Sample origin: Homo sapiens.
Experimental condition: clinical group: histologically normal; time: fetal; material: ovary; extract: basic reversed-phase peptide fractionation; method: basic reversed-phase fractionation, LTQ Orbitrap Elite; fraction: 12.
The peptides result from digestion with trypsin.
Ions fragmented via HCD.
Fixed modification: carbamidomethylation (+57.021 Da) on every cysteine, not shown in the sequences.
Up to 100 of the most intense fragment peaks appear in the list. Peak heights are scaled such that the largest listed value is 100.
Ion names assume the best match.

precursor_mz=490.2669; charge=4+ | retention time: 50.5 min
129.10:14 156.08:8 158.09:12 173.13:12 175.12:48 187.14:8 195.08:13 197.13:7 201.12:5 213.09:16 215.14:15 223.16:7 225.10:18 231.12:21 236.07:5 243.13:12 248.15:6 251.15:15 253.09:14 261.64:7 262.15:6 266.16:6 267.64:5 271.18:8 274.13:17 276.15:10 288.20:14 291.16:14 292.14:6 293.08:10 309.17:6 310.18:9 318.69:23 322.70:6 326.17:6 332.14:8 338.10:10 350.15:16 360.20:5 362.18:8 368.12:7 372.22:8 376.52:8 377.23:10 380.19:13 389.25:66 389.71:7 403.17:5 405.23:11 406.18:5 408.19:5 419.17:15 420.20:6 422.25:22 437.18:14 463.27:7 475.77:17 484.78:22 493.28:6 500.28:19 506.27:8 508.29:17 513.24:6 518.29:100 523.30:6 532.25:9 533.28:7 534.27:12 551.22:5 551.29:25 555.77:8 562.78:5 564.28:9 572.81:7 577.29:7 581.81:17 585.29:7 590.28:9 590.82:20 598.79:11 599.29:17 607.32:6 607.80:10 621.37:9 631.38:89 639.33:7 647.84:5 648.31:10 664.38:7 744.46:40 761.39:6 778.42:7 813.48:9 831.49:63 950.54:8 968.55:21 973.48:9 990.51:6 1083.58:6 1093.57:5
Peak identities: 158.09: y1-NH3, 173.13: internal-SI-CO, 175.12: y1, 187.14: internal-TL-CO, 197.13: internal-TL-H2O, 201.12: internal-SI, 213.09: internal-PD, 215.14: internal-TL, 223.16: internal-HL-CO, 225.10: internal-HS, 243.13: internal-LE, 251.15: internal-HL, 253.09: internal-DH, 267.64: b4-NH3²⁺, 271.18: y2-NH3, 276.15: b4²⁺, 288.20: y2, 291.16: b2-H2O, 292.14: b2-NH3, 309.17: b2, 350.15: internal-PDH, 362.18: internal-HLE-H2O, 372.22: y3-NH3, 376.52: b9³⁺, 380.19: internal-HLE, 389.25: y3, 389.71: b6²⁺, 405.23: b3-NH3, 422.25: b3, 437.18: internal-PDHS, 475.77: y8-H2O²⁺, 484.78: y8²⁺, 493.28: internal-HLEI, 500.28: y4-H2O, 518.29: y4, 523.30: a4, 533.28: b4-H2O, 534.27: b4-NH3, 551.29: b4, 555.77: b9-NH3²⁺, 564.28: b9²⁺, 581.81: y10-H2O²⁺, 590.82: y10²⁺, 598.79: b10-H2O²⁺, 607.80: b10²⁺, 631.38: y5, 639.33: y11-NH3²⁺, 647.84: y11²⁺, 664.38: b5, 744.46: y6, 761.39: b6-NH3, 778.42: b6, 813.48: y7-H2O, 831.49: y7, 950.54: y8-H2O, 968.55: y8, 973.48: b8-NH3, 990.51: b8, 1083.58: y9
Possible sequences: {"[+43.0058]-KHLEINPDHSIIETLR": "99%"}
Calculated monoisotopic mass: 1957.0381 Da; Precursor error: +0.2 ppm; Intensity explained: 73%; Backbone bonds with an ion: 14 of 15; Protein match: Heat shock protein HSP 90-alpha (HSP90AA1, P07900); Taxon: Homo sapiens; Observed mass: 1957.038 Da; Residues the ladder does not order: K1-H2